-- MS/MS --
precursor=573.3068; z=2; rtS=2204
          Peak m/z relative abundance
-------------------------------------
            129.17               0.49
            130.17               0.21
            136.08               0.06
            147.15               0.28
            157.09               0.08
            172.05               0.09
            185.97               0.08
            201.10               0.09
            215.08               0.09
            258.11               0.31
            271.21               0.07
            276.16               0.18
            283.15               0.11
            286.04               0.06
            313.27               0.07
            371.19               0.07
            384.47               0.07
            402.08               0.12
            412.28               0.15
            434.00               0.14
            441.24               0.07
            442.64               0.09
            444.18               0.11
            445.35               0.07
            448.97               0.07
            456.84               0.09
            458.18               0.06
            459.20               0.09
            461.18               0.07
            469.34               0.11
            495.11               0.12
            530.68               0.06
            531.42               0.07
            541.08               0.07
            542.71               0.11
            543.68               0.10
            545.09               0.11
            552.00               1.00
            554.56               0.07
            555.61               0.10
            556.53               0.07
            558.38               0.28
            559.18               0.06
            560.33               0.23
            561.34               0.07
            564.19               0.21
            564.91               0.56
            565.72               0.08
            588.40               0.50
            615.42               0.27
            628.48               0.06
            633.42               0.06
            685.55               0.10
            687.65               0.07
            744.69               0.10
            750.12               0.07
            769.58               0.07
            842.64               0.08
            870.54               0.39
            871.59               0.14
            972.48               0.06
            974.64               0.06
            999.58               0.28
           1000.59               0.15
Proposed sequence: (carb)-IRQFPGQEK
Posterior probability: 0.75
Not ruled out: n/a
Ion assignments:
147.15 → y(1)
276.16 → y(2)
461.18 → y(4)
558.38 → y(5)
157.09 → b(1)
313.27 → b(2)
441.24 → b(3)
588.40 → b(4)
685.55 → b(5)
870.54 → b(7)
999.58 → b(8)
972.48 → y(8)-NH3
129.17 → a(1)
564.19 → precursor-H2O²⁺
559.18 → y(5) 13C
871.59 → b(7) 13C
1000.59 → b(8) 13C

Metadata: Species of origin: Methylorubrum extorquens PA1. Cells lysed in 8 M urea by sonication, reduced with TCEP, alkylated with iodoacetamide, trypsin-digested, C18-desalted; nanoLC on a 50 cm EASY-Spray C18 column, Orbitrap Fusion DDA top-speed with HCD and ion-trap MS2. Recorded for this sample: strain: PA1; material: bacterial cells. Protein digestion was performed with trypsin. Instrument = Orbitrap Fusion; fragmentation = HCD. Fragments were measured at unit resolution, so match them within 0.5 m/z.